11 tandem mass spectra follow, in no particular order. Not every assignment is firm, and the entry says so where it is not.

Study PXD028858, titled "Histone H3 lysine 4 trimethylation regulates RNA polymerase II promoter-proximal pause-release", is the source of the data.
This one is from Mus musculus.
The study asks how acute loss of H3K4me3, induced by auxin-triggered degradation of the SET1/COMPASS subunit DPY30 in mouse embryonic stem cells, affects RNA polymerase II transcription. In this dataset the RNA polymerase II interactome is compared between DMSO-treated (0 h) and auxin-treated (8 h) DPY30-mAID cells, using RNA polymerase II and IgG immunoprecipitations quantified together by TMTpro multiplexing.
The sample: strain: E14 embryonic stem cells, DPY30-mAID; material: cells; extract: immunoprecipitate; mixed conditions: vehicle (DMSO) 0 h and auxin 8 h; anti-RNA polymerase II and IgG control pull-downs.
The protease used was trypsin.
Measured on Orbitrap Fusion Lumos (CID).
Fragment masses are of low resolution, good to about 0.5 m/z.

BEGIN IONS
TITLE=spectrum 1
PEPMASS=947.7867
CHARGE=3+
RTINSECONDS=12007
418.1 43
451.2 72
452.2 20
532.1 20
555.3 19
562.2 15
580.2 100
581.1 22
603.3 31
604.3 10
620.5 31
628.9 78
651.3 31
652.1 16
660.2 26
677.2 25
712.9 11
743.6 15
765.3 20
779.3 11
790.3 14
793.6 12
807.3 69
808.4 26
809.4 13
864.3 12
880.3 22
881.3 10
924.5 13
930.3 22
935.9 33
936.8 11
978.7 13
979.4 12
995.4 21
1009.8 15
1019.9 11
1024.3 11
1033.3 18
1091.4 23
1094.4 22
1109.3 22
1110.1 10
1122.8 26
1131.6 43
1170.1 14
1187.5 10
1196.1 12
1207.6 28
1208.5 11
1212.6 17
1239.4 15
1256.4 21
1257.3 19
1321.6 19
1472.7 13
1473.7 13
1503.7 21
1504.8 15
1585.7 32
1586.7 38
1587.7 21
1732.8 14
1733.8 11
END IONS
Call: [+304.2071]-INAGFGDDLNC[+47.9847]IFNDDNAEK[+304.2071]
Est. probability: 35%
Matched peaks:
* 451.2 = y1
* 580.2 = y2
* 651.3 = y3
* 765.3 = y4
* 880.3 = y5
* 995.4 = y6
* 1109.3 = y7
* 555.3 = y7 2+
* 1256.4 = y8
* 628.9 = y8 2+
* 1212.6 = y19 2+
* 418.1 = b1
* 532.1 = b2
* 603.3 = b3
* 660.2 = b4
* 807.3 = b5
* 864.3 = b6
* 979.4 = b7
* 1094.4 = b8
* 1207.6 = b9
* 1321.6 = b10
* 1472.7 = b11
* 1585.7 = b12
* 793.6 = b12 2+
* 1131.6 = b18 2+
* 1196.1 = b19 2+
* 562.2 = y2-H2O
* 1239.4 = y8-NH3
* 790.3 = b5-NH3
* 1091.4 = y16 2+ or y7-H2O
* 452.2 = y1 isotope
* 581.1 = y2 isotope
* 604.3 = b3 isotope
* 652.1 = y3 isotope
* 808.4 = b5 isotope
* 881.3 = y5 isotope
* 1208.5 = b9 isotope
* 1257.3 = y8 isotope
* 1473.7 = b11 isotope
* 1586.7 = b12 isotope

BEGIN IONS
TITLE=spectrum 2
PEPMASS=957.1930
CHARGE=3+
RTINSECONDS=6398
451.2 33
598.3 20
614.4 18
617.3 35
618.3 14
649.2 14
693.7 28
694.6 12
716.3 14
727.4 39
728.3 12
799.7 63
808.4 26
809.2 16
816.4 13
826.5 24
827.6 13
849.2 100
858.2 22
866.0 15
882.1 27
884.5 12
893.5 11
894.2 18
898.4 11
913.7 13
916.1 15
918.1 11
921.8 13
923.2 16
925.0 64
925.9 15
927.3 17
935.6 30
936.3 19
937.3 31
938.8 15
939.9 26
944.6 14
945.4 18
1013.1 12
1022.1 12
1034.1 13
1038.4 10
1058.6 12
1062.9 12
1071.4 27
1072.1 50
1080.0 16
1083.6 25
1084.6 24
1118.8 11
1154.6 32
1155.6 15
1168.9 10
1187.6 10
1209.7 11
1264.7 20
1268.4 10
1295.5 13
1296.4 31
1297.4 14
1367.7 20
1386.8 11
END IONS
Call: [TMTpro]-QALQLSIEQAQTVAEQVEM[Oxidation]K[TMTpro] isolated at M+1
Est. probability: 99%
Formula: C111[13C]14H212N28[15N]4O41S
Share of listed intensity explained: 45%
Bonds covered: 11 of 19
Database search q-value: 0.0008
Stretches of unproven order: Q1-L3, Q4-S6, Q9-A10, Q11-V13, E15-Q16
Matched peaks:
* 451.2 = y1
* 598.3 = y2
* 727.4 = y3
* 826.5 = y4
* 1083.6 = y6
* 1154.6 = y7
* 617.3 = b3
* 945.4 = b6
* 1058.6 = b7
* 1187.6 = b8
* 1386.8 = b10
* 858.2 = b13 2+
* 893.5 = b14 2+
* 1022.1 = b16 2+
* 1072.1 = b17 2+
* 799.7 = b12-H2O 2+
* 849.2 = b13-H2O 2+
* 808.4 = b12 2+ or y4-H2O
* 1209.7 = b19 2+ or y19-H2O 2+
* 618.3 = b3 isotope
* 728.3 = y3 isotope
* 827.6 = y4 isotope
* 1155.6 = y7 isotope

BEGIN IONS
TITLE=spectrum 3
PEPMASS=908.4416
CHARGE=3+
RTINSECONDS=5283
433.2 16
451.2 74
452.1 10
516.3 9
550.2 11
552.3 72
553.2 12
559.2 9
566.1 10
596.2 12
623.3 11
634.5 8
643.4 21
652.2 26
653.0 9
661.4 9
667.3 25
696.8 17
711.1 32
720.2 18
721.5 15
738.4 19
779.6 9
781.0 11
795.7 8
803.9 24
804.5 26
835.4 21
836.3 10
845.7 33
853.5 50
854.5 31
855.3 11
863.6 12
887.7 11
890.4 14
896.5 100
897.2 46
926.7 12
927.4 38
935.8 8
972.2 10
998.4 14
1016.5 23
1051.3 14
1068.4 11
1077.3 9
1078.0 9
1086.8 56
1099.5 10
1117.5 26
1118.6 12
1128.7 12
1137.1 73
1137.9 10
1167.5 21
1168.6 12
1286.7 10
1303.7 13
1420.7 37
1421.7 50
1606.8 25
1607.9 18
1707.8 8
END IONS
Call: [TMTpro]-QYANDN[Ammonia-loss]GVDGVWTYDDATK[TMTpro]
Est. probability: 65%
Matched peaks:
* 451.2 = y1
* 552.3 = y2
* 623.3 = y3
* 738.4 = y4
* 853.5 = y5
* 1016.5 = y6
* 1117.5 = y7
* 1303.7 = y8
* 972.2 = y15 2+
* 433.2 = b1
* 596.2 = b2
* 667.3 = b3
* 896.5 = b5
* 661.4 = b10 2+
* 1420.7 = b11
* 711.1 = b11 2+
* 1606.8 = b12
* 803.9 = b12 2+
* 1707.8 = b13
* 935.8 = b14 2+
* 1051.3 = b16 2+
* 1086.8 = b17 2+
* 1137.1 = b18 2+
* 835.4 = y5-H2O
* 998.4 = y6-H2O
* 1286.7 = y8-NH3
* 845.7 = b13-H2O 2+
* 721.5 = y4-NH3 or y10-H2O 2+
* 452.1 = y1 isotope
* 553.2 = y2 isotope
* 836.3 = y5-H2O isotope
* 1118.6 = y7 isotope
* 1607.9 = b12 isotope

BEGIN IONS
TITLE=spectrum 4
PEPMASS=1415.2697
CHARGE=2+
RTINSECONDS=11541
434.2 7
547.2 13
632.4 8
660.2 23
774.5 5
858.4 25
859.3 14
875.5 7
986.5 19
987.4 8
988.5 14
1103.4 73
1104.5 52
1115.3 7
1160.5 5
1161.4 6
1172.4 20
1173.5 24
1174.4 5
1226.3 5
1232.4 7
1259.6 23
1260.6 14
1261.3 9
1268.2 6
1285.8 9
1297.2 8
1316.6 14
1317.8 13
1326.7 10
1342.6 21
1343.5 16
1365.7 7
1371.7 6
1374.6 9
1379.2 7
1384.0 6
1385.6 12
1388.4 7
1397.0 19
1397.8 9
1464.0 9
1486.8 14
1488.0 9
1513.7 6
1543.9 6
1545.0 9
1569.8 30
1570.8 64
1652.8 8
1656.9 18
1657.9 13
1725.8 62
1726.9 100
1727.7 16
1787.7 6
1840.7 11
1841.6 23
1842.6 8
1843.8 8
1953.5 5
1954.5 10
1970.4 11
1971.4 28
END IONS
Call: [TMTpro]-EIINTIDGVGGLGIGEGAPEIVTGSR isolated at M+1
Est. probability: 99%
Formula: C116[13C]7H207N31[15N]2O42
Share of listed intensity explained: 50%
Bonds covered: 15 of 25
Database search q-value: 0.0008
Stretches of unproven order: G11-L12, G17-R26
Matched peaks:
* 986.5 = y10
* 1115.3 = y11
* 1172.4 = y12
* 1285.8 = y13
* 1342.6 = y14
* 1569.8 = y17
* 1725.8 = y19
* 434.2 = b1
* 547.2 = b2
* 660.2 = b3
* 774.5 = b4
* 875.5 = b5
* 988.5 = b6
* 1103.4 = b7
* 1160.5 = b8
* 1259.6 = b9
* 1316.6 = b10
* 1486.8 = b12
* 1543.9 = b13
* 1656.9 = b14
* 858.4 = y8 or b5-NH3
* 987.4 = y10 isotope
* 1104.5 = b7 isotope
* 1260.6 = b9 isotope
* 1343.5 = y14 isotope
* 1657.9 = b14 isotope

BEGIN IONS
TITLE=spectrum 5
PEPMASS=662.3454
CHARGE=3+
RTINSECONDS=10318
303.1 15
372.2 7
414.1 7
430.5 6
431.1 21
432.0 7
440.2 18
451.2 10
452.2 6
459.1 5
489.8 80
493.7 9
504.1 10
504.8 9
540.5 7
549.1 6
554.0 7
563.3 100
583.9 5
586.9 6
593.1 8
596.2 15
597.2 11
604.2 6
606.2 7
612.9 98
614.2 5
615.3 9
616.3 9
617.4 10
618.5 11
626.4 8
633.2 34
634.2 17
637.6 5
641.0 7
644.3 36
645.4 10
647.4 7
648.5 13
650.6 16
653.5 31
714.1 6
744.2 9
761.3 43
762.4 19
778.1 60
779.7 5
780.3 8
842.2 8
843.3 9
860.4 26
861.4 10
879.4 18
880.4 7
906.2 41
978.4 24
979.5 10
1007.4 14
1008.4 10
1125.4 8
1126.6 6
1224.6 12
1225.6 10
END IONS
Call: [TMTpro]-GFSPADVFVQW[Oxidation]QQR
Est. probability: 75%
Matched peaks:
* 303.1 = y2
* 431.1 = y3
* 633.2 = y4
* 761.3 = y5
* 860.4 = y6
* 1007.4 = y7
* 504.1 = y7 2+
* 596.2 = b3
* 879.4 = b6
* 440.2 = b6 2+
* 978.4 = b7
* 489.8 = b7 2+
* 1125.4 = b8
* 563.3 = b8 2+
* 1224.6 = b9
* 612.9 = b9 2+
* 778.1 = b11 2+
* 906.2 = b13 2+
* 414.1 = y3-NH3
* 615.3 = y4-H2O
* 843.3 = y6-NH3
* 432.0 = y3 isotope
* 634.2 = y4 isotope
* 762.4 = y5 isotope
* 880.4 = b6 isotope
* 979.5 = b7 isotope
* 1008.4 = y7 isotope
* 1126.6 = b8 isotope
* 1225.6 = b9 isotope

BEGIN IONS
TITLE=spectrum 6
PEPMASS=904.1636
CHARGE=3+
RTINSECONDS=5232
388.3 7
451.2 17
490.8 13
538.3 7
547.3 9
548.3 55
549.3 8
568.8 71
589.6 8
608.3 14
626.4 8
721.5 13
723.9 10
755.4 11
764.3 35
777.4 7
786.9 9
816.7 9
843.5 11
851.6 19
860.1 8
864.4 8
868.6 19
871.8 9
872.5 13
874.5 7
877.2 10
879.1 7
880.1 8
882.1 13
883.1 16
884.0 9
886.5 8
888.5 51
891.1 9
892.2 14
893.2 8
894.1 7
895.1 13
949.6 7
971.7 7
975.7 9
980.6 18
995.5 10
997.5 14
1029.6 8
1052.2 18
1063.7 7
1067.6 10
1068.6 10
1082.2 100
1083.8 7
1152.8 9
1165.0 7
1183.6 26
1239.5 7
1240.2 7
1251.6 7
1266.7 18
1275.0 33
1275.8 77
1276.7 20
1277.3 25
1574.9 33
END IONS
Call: [TMTpro]-TSDIFEADFEN[Deamidated]GVK[TMTpro]PK[TMTpro]
Est. probability: 98%
Formula: C104[13C]21H195N21[15N]6O38
Share of listed intensity explained: 48%
Bonds covered: 12 of 15
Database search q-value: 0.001
Stretches of unproven order: T1-D3, F9-E10
Matched peaks:
* 451.2 = y1
* 548.3 = y2
* 980.6 = y3
* 490.8 = y3 2+
* 568.8 = y5 2+
* 1251.6 = y6
* 626.4 = y6 2+
* 764.3 = y8 2+
* 995.5 = y12 2+
* 1052.2 = y13 2+
* 608.3 = b3
* 721.5 = b4
* 868.6 = b5
* 997.5 = b6
* 1068.6 = b7
* 1183.6 = b8
* 1574.9 = b11
* 816.7 = b12 2+
* 1082.2 = b14 2+
* 755.4 = y8-H2O 2+
* 549.3 = y2 isotope

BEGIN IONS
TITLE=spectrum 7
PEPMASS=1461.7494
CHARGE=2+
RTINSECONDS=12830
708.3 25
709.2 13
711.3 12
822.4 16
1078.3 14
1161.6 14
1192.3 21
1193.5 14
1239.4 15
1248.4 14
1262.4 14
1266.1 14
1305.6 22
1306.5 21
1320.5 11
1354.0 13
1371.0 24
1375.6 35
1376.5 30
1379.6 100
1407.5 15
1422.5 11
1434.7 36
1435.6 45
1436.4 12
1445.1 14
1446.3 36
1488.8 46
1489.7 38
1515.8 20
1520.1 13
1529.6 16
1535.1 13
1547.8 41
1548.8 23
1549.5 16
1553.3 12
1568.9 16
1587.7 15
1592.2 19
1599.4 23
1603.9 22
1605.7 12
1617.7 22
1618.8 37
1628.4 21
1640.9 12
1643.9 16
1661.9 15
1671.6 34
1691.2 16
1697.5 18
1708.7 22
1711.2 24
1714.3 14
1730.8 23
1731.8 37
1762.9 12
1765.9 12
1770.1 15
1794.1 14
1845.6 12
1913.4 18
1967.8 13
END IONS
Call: [TMTpro]-ATYATSDFTLLELNNAANPAFNLF
Est. probability: 90%
Formula: C128[13C]7H201N29[15N]2O41
Share of listed intensity explained: 31%
Bonds covered: 8 of 23
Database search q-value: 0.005
Cleavage: one end was not made by the enzyme
Stretches of unproven order: A1-A4, T5-F8, T9-L10, N14-A17, P19-F24
Matched peaks:
* 708.3 = y6
* 822.4 = y7
* 1305.6 = y12
* 1434.7 = y13
* 1547.8 = y14
* 711.3 = b4
* 1161.6 = b8
* 1375.6 = b10
* 1488.8 = b11
* 1617.7 = b12
* 1730.8 = b13
* 709.2 = y6 isotope
* 1306.5 = y12 isotope
* 1376.5 = b10 isotope
* 1489.7 = b11 isotope
* 1548.8 = y14 isotope

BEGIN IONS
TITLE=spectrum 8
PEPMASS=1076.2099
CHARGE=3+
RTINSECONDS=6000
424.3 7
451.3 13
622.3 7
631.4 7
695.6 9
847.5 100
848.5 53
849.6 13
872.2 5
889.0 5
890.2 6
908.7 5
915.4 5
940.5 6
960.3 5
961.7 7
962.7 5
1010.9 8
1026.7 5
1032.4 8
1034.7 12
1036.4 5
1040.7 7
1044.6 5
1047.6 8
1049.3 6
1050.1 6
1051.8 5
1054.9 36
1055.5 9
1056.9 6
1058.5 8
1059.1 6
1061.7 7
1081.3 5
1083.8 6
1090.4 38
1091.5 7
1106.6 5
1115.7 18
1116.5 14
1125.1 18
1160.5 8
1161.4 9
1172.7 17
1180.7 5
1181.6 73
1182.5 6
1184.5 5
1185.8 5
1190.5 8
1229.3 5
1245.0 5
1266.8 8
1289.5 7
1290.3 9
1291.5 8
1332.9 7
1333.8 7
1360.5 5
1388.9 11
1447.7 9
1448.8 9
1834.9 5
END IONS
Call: [TMTpro]-STYEEFVEGTGSLEEDTSLPEGLK[TMTpro] isolated at M+1
Est. probability: 90%
Formula: C129[13C]14H223N27[15N]4O52
Share of listed intensity explained: 36%
Bonds covered: 7 of 23
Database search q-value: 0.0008
Stretches of unproven order: S1-V7, G11-T17, S18-L19, P20-L23
Matched peaks:
* 451.3 = y1
* 847.5 = y5
* 424.3 = y5 2+
* 1047.6 = y7
* 890.2 = y14 2+
* 940.5 = y15 2+
* 1160.5 = b7
* 1289.5 = b8
* 1447.7 = b10
* 1090.4 = b17 2+
* 1190.5 = b19 2+
* 848.5 = y5 isotope
* 1448.8 = b10 isotope

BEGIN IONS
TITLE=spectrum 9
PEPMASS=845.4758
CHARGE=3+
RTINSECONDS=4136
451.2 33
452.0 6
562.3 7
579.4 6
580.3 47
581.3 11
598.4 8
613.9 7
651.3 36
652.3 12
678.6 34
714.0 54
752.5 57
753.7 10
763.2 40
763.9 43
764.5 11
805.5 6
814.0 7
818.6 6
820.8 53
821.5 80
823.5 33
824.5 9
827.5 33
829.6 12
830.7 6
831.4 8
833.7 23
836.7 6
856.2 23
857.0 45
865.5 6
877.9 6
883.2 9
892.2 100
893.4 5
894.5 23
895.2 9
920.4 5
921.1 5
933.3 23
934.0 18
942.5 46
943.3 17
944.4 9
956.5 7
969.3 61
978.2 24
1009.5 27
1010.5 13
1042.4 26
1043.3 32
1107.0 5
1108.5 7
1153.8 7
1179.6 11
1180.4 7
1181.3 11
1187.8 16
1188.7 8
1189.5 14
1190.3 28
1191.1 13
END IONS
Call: [TMTpro]-K[TMTpro]GETTTEAVDAATAEK[TMTpro]
Est. probability: 99%
Formula: C90[13C]21H187N21[15N]6O38
Share of listed intensity explained: 55%
Bonds covered: 10 of 15
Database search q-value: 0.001
Cleavage: one end was not made by the enzyme
Stretches of unproven order: K1-T6
Matched peaks:
* 451.2 = y1
* 580.3 = y2
* 651.3 = y3
* 752.5 = y4
* 823.5 = y5
* 894.5 = y6
* 1009.5 = y7
* 1108.5 = y8
* 1179.6 = y9
* 613.9 = b6 2+
* 678.6 = b7 2+
* 714.0 = b8 2+
* 763.9 = b9 2+
* 820.8 = b10 2+
* 892.2 = b12 2+
* 942.5 = b13 2+
* 978.2 = b14 2+
* 1042.4 = b15 2+
* 562.3 = y2-H2O
* 805.5 = y5-H2O
* 883.2 = b12-H2O 2+
* 452.0 = y1 isotope
* 581.3 = y2 isotope
* 652.3 = y3 isotope
* 753.7 = y4 isotope
* 824.5 = y5 isotope
* 1010.5 = y7 isotope
* 1180.4 = y9 isotope

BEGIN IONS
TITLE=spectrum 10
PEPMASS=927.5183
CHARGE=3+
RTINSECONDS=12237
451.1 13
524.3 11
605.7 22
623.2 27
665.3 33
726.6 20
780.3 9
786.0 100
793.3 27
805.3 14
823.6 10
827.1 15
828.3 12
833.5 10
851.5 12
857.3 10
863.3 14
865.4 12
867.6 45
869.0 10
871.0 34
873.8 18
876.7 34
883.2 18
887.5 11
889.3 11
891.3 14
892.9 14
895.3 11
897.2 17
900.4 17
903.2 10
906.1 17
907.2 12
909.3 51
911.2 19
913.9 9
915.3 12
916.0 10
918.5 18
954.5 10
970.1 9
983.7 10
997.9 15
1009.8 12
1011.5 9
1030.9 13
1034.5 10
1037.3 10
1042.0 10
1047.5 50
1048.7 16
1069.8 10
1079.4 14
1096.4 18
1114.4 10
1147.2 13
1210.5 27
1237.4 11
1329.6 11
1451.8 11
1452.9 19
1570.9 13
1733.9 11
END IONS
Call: [TMTpro]-M[Oxidation]DLILD[Dehydrated]VNIQIYPVDLGDK[TMTpro]
Est. probability: 75%
Not ruled out: [TMTpro]-M[Oxidation]D[Dehydrated]LILDVNIQIYPVDLGDK[TMTpro] (10%)
Same sequence; the site is what is uncertain.
Matched peaks for the first candidate:
* 451.1 = y1
* 623.2 = y3
* 1047.5 = y7
* 524.3 = y7 2+
* 1210.5 = y8
* 605.7 = y8 2+
* 726.6 = y10 2+
* 889.3 = y13 2+
* 793.3 = b4
* 1329.6 = b9
* 665.3 = b9 2+
* 1570.9 = b11
* 786.0 = b11 2+
* 1733.9 = b12
* 867.6 = b12 2+
* 916.0 = b13 2+
* 1079.4 = b16 2+
* 1042.0 = y16-H2O 2+

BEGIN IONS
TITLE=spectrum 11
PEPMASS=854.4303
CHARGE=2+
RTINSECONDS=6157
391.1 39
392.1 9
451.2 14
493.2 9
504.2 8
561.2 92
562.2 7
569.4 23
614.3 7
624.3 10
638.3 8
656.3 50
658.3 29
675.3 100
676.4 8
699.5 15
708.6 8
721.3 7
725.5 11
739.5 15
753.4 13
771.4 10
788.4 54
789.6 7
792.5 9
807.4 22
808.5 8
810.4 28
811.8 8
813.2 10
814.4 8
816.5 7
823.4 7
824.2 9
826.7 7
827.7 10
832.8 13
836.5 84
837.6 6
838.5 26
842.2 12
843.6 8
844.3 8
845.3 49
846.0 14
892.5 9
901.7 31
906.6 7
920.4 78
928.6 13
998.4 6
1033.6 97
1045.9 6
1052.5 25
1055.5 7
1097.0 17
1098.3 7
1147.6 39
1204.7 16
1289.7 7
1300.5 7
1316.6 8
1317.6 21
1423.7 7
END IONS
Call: [+304.2071]-STYC[+47.9847]LLNGLTDR
Est. probability: 40%
Matched peaks:
* 391.1 = y3
* 504.2 = y4
* 561.2 = y5
* 675.3 = y6
* 788.4 = y7
* 901.7 = y8
* 451.2 = y8 2+
* 1052.5 = y9
* 1316.6 = y11
* 493.2 = b2
* 656.3 = b3
* 807.4 = b4
* 920.4 = b5
* 1033.6 = b6
* 1147.6 = b7
* 1204.7 = b8
* 1317.6 = b9
* 771.4 = y7-NH3
* 638.3 = b3-H2O
* 1300.5 = b9-NH3
* 1289.7 = a9
* 845.3 = p-H2O 2+
* 392.1 = y3 isotope
* 562.2 = y5 isotope
* 676.4 = y6 isotope
* 808.5 = b4 isotope